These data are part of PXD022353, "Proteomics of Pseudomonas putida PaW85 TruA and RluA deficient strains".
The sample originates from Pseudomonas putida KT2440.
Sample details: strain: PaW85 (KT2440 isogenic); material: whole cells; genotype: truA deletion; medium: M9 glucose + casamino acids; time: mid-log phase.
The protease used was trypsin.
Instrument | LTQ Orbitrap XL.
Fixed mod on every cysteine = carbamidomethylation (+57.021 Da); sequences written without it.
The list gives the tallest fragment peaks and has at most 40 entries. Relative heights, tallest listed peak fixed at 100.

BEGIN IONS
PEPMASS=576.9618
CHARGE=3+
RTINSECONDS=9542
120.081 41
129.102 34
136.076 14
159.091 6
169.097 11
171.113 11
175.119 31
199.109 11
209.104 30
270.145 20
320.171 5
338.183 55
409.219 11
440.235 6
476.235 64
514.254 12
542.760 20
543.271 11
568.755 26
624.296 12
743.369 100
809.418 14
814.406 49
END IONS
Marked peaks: [(175.119, "y1"), (440.235, "y3"), (514.254, "y8^2"), (542.760, "y9^2"), (624.296, "y10^2"), (814.406, "y14^2"), (199.109, "b2"), (270.145, "b3"), (171.113, "a2"), (120.081, "immonium F"), (136.076, "immonium Y")]
Peptide matches:
- TPAIVYGPDDFLQHR (confident)
Modifications: none
Formula: C79H117N21O23
Calculated monoisotopic mass: 1727.8631 Da
Error: +0.3 ppm
Share of listed intensity explained: 38%
Cleavages seen: 8 of 14
From protein: Chromosome initiation inhibitor (iciA, Q88PD3)
Location: 190-204
Organism: Pseudomonas putida
Measured neutral mass: 1727.864 Da